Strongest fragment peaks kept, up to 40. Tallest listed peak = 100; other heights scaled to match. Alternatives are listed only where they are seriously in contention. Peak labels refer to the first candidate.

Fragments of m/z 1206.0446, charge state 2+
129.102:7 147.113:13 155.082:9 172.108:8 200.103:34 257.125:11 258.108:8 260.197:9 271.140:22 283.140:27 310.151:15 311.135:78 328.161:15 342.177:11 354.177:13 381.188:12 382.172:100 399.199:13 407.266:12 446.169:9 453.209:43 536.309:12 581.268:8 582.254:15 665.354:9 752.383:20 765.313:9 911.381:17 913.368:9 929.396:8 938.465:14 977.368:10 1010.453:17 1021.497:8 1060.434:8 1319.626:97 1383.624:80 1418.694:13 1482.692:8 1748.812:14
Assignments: {"y1": 147.113, "y2": 260.197, "y3": 407.266, "y4": 536.309, "y5": 665.354, "y6": 752.383, "y7": 938.465, "y11": 1383.624, "y12": 1482.692, "b2": 200.103, "b3": 257.125, "b4": 328.161, "b5": 399.199, "b11": 929.396, "y1-18": 129.102, "y8-64": 1021.497, "y11-64": 1319.626, "y12-64": 1418.694, "y16-64": 1748.812, "b4-18": 310.151, "b4-17": 311.135, "b5-18": 381.188, "b5-17": 382.172, "b6-17": 453.209, "b7-18": 581.268, "b7-17": 582.254, "b11-18": 911.381, "b12-18": 1010.453, "a2": 172.108, "int. AEG": 258.108, "int. AGAA": 271.140, "int. PSNM(ox)": 446.169}
Possible sequences:
- QAGAAAEGSGEVPSNM(ox)WSEEFIK	99%
Elemental formula: C103H155N27O38S
Matched intensity: 89%
Residues whose order the peaks leave open: Q1-A2, A6-E11, P13-M16

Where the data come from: The study's record names Spodoptera frugiperda and Trichoplusia ni. Conditions of this sample: strain: Sf21; material: cells; extract: tryptic peptides, high pH reversed-phase prefractionated; method: MaxQuant Andromeda peak list, HCD FTMS. Proteins were subjected to digestion with trypsin. Peaks come from MaxQuant's processed lists, in which most multiply charged fragments are given as 1+.